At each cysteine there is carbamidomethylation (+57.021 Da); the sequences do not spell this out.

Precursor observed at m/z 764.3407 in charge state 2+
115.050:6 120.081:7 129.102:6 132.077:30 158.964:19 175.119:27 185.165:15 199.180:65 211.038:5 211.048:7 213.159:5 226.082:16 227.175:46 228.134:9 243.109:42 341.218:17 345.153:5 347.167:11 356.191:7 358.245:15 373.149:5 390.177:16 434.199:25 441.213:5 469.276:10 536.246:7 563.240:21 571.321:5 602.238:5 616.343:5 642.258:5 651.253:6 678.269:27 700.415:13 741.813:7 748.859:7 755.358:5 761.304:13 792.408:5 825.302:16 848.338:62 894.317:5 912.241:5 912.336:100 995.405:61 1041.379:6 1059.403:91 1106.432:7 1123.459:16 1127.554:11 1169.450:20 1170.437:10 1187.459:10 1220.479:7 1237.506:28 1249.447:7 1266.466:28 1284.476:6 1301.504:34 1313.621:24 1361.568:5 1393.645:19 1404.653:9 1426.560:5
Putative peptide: LLNQFSM[+15.9949]DESGDR, probability 99%
Modifications: oxidation on M7; Formula: C62H98N18O25S; Error: -0.2 ppm; Explained intensity: 71%; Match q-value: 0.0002; Protein match: Beta propeller domain containing protein (NVIE_002220, A0A060HML7); Organism: Nitrososphaera viennensis; Measured neutral mass: 1526.667 Da; Stretches of unproven order: G11-D12
What each peak is:
m/z 120.081: imm(F)
m/z 175.119: y1
m/z 199.180: a2
m/z 227.175: b2
m/z 228.134: internal-LN
m/z 243.109: internal-NQ
m/z 341.218: b3
m/z 347.167: y3
m/z 356.191: internal-LNQ
m/z 390.177: internal-NQF
m/z 434.199: y4
m/z 469.276: b4
m/z 563.240: y5
m/z 616.343: b5
m/z 651.253: y11^2+
m/z 678.269: y6
m/z 761.304: y7-CH4SO
m/z 825.302: y7
m/z 848.338: y8-CH4SO
m/z 894.317: y8-H2O
m/z 912.336: y8
m/z 995.405: y9-CH4SO
m/z 1059.403: y9
m/z 1123.459: y10-CH4SO
m/z 1169.450: y10-H2O
m/z 1170.437: y10-NH3
m/z 1187.459: y10
m/z 1237.506: y11-CH4SO
m/z 1284.476: y11-NH3
m/z 1301.504: y11

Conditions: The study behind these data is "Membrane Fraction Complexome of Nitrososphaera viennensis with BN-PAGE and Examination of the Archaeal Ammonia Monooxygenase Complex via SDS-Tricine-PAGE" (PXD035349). The biological material was derived from Nitrososphaera viennensis EN76. Conditions of this sample: strain: EN76; material: membrane fraction; medium: freshwater medium with ammonium chloride and pyruvate; setting: continuous bioreactor culture; extract: n-dodecyl-beta-D-maltoside solubilised membrane proteins, gel bands. The digest was prepared with trypsin. Note that the instrument was Q Exactive HF. Fragments with a clear isotope pattern were recalculated as singly charged ions.